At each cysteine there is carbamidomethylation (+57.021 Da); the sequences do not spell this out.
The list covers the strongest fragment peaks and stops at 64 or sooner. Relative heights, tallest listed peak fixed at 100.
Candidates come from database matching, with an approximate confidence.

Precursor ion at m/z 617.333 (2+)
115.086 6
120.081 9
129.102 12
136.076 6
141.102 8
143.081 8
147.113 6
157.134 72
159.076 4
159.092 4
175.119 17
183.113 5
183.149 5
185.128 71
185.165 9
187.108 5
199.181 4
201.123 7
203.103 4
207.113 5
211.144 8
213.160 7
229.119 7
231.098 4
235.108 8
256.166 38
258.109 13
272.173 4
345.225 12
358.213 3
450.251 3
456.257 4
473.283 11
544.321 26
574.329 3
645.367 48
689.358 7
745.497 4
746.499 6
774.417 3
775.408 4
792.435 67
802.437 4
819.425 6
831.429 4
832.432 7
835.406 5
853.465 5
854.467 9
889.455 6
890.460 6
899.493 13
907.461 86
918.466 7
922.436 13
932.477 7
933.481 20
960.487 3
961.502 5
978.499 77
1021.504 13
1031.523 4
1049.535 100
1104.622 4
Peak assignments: 175.119 is y1 +R, 345.225 is y3 +GI, 473.283 is y4 +Q, 544.321 is y5 +A, 645.367 is y6 +T, 792.435 is y7 +F, 907.461 is y8 +D, 978.499 is y9 +A, 1049.535 is y10 +A, 185.128 is b2 +AL, 256.166 is b3 +A, 456.257 is y4-NH3, 775.408 is y7-NH3, 960.487 is y9-H2O, 1031.523 is y10-H2O, 157.134 is a2, 115.086 is internal AA-CO, 143.081 is internal AA, 258.109 is internal AAD, 120.081 is immonium F
Sequences that fit:
- ALAADFTAQGIR (99%)
Mods: none | Matched intensity: 71% | Observed mass: 1232.651 Da | Residues the ladder does not order: A1-L2, G10-I11

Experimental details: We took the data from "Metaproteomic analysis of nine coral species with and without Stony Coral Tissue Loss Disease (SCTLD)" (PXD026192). Recorded for this sample: organism: Dichocoenia stokesii; material: coral nubbin (tissue with skeleton). The protein sample was treated with trypsin for digestion. Instrument for these spectra: Orbitrap Fusion Lumos.